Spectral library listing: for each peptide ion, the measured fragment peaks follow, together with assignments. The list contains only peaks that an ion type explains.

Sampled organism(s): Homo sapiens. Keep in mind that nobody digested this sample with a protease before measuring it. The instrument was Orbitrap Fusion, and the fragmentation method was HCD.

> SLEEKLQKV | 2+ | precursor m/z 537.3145
84.0451 8 imm E-H2O
84.0814 70 imm K-NH3
86.0971 48 imm L/I
101.0718 7 imm Q
102.0558 7 imm E
173.1302 100 a2
201.1256 22 b2
246.1839 18 y2
500.2763 6 internal-LEEK
528.8088 9 p-NH3++
700.3969 13 b6
744.4694 10 y6
828.4587 13 b7
855.5036 5 y7-H2O
873.5138 27 y7
Match probability: 95%

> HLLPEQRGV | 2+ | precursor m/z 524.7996
84.0442 6 imm E-H2O
86.0962 27 imm L/I
101.0708 2 imm Q
110.0711 100 imm H
112.0868 3 imm R-NH3
175.1079 3 y2
199.1075 4 internal-PE-CO
199.1809 5 internal-LL-CO
211.1439 3 internal-LP
223.1555 56 a2
227.1031 9 internal-PE
227.1754 2 internal-LL
251.1506 70 b2
314.1832 2 y3-NH3
331.2100 2 y3
343.1850 2 y6++
346.2242 49 b3-H2O
355.1615 6 internal-PEQ
364.2347 14 b3
459.2684 22 y4
511.2625 3 internal-PEQR
515.7940 2 p-H2O++
668.3389 7 y6-NH3
685.3644 89 y6
780.4386 3 y7-H2O
781.4233 4 y7-NH3
798.4487 91 y7
911.5331 32 y8
Match probability: 99%

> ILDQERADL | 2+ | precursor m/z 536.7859
84.0443 3 imm E-H2O
86.0963 100 imm L/I
101.0708 3 imm Q
102.0548 2 imm E
199.1806 37 a2
227.1756 21 b2
229.1185 6 y2-H2O
244.0931 9 internal-DQ
247.1288 2 y2
342.2025 3 b3
357.1775 3 internal-LDQ
474.2651 2 y4
603.3101 2 y5
731.3688 5 y6
846.3959 16 y7
959.4876 8 y8
Match probability: 99%

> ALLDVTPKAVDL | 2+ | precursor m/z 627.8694
132.1013 25 y1
157.1329 86 a2
171.1124 14 internal-AV
185.1278 68 b2
201.1227 25 internal-VT
226.1542 66 internal-PK
229.1176 21 y2-H2O
247.1281 53 y2
297.1915 24 internal-PKA
298.2117 21 b3
327.2018 19 internal-TPK
396.2588 17 internal-PKAV
413.2384 27 b4
511.2855 23 internal-PKAVD
512.3061 27 b5
535.8076 20 y10++
562.3207 22 b11++
613.3511 26 b6
618.8624 19 p-H2O++
642.3804 100 y6
743.4274 87 y7
824.4847 15 y8-H2O
842.4966 36 y8
909.5385 15 b9
939.5126 14 y9-H2O
957.5219 67 y9
1008.6046 61 b10
1070.6047 38 y10
1123.6296 22 b11
Match probability: 99%